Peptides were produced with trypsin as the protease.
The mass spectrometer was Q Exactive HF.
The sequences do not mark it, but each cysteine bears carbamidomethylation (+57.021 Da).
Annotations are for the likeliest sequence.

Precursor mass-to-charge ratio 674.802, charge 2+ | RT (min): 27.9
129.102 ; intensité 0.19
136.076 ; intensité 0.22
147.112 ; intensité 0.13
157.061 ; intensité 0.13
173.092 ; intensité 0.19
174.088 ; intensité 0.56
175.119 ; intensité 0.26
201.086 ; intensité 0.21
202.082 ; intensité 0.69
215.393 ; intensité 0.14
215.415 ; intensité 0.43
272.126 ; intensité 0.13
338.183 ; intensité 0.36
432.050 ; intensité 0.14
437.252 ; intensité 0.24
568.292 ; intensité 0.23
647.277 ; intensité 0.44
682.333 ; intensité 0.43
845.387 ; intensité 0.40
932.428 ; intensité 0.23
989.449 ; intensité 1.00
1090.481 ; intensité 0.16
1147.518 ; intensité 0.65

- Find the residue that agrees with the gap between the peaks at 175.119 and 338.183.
  A difference of 163.064 is observed; it matches tyrosine (Y), residue mass 163.063.

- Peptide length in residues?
  Residue count: 12.

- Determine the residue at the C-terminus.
  It is arginine (R).

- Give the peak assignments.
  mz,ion
175.119,y1
338.183,y2
437.252,y3
568.292,y4
682.333,y5
845.387,y6
932.428,y7
989.449,y8
1090.481,y9
1147.518,y10
202.082,b2
174.088,a2
136.076,imm(Y)

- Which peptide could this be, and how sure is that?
  NSGTGSYNMVYR [99%]

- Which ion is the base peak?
  The ion y8 accounts for m/z 989.449: the last 8 residues (GSYNMVYR), charge 1+.